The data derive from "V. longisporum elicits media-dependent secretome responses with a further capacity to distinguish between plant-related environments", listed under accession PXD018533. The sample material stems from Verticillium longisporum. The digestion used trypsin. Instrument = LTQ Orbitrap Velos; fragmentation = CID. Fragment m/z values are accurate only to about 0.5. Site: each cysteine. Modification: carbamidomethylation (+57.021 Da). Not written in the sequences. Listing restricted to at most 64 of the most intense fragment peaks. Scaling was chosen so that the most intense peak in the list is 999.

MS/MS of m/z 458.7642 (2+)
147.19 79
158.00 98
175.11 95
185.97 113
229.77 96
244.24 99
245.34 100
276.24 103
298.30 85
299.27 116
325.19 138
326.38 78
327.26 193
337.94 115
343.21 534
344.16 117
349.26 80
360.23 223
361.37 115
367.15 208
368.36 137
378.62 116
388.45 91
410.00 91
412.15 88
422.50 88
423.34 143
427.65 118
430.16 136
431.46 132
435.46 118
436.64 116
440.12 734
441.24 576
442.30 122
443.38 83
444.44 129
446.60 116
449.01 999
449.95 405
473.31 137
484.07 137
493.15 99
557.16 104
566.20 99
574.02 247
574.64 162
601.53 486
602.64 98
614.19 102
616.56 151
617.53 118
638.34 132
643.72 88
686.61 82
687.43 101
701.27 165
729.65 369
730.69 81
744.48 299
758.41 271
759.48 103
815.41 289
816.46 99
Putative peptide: TAGLTLANR
Conf.: very high
Elemental formula: C38H69N13O13
Precursor error: +0.1 ppm
Cleavages seen: 7 of 8
Neutral mass: 915.514 Da
Cleavage: one end was not made by the enzyme
Peak assignments: y1 = 175.11; b4-H2O = 325.19; b4 = 343.21; y3 = 360.23; y4 = 473.31; y6 = 687.43; y7 = 744.48; y8 = 815.41; y8+i = 816.46